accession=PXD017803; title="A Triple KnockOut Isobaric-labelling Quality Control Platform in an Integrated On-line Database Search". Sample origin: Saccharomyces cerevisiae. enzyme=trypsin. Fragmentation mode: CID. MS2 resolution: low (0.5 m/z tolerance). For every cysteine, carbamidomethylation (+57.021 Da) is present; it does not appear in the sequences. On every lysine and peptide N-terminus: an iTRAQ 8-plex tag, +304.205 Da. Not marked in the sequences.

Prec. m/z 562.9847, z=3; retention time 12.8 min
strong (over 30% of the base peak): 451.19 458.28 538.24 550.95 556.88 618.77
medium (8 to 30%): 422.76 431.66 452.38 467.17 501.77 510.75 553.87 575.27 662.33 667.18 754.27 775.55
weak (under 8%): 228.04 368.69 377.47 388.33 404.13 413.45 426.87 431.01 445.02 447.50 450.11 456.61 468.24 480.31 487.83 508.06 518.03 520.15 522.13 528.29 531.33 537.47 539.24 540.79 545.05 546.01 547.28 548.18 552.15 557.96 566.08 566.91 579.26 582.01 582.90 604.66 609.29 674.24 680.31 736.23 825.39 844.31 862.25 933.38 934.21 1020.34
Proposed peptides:
1. DIEISASESK	very strong
PTMs: only the fixed ones
Mass error: +1.5 ppm
Cleavages seen: 7 of 9
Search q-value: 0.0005
Protein: Exosome complex component RRP45 (RRP45, Q05636)
Protein's organism: Saccharomyces cerevisiae
Fragment annotation: 422.76 b5-H2O++, 431.66 b5++, 451.19 y1+, 452.38 y1+ 13C, 456.61 y6++, 458.28 b6-H2O++, 467.17 b6++, 501.77 b7-H2O++, 510.75 b7++, 538.24 y2+, 539.24 y2+ 13C, 556.88 precursor-H2O+++, 575.27 b8++, 618.77 b9++, 662.33 b3+, 667.18 y3+, 754.27 y4+, 825.39 y5+, 933.38 b6+, 934.21 b6+ 13C